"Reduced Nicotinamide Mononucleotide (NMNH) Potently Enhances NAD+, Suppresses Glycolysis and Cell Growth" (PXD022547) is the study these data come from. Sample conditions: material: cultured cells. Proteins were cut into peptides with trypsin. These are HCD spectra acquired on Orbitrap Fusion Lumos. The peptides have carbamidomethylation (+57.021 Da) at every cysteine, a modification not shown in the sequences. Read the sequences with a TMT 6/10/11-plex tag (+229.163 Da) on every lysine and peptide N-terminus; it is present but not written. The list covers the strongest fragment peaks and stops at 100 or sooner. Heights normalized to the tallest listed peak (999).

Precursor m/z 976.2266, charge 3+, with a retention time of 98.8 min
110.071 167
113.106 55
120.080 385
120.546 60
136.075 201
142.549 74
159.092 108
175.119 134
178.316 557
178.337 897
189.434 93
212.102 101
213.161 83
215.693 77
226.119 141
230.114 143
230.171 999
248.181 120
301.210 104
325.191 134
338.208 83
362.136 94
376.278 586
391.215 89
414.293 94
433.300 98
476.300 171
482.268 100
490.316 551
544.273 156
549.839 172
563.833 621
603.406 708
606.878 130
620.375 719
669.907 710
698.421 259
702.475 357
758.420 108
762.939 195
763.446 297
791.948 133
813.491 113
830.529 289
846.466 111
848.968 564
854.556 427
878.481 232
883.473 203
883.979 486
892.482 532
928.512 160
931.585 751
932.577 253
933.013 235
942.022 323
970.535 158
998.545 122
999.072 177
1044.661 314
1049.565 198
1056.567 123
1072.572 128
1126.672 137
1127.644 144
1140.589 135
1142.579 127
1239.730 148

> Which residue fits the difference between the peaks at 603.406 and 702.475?
That is a gap of 99.069, so it matches valine (V) (residue mass 99.068).

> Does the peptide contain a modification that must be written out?
No.

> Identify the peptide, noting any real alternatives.
1. FKNMFLVGEGDSVITQVLNK, probability 99%

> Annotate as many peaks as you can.
120.080 (F immonium); 213.161 (int. LV); 230.114 (int. TQ); 230.171 (whole tag); 376.278 (y(1)); 490.316 (y(2)); 563.833 (b(5)^2); 603.406 (y(3)); 606.878 (y(9)-H2O^2); 620.375 (b(6)^2); 669.907 (b(7)^2); 698.421 (b(8)^2); 702.475 (y(4)); 762.939 (b(9)^2); 763.446 (b(9)^2 M+1); 830.529 (y(5)); 848.968 (b(11)^2); 883.473 (b(12)-H2O^2); 883.979 (b(12)-NH3^2); 892.482 (b(12)^2); 931.585 (y(6)); 933.013 (b(13)-H2O^2); 942.022 (b(13)^2); 998.545 (b(14)^2); 1044.661 (y(7)); 1126.672 (b(5)); 1239.730 (b(6))

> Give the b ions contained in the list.
b5, b6, b7, b8, b9, b11, b12, b13 and b14.

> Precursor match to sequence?
Theoretical m/z = 976.2275, thus error = -0.9 ppm.

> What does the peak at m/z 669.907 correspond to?
m/z 669.907 is labelled b(7)^2, which refers to the first 7 residues (FKNMFLV), charge 2+.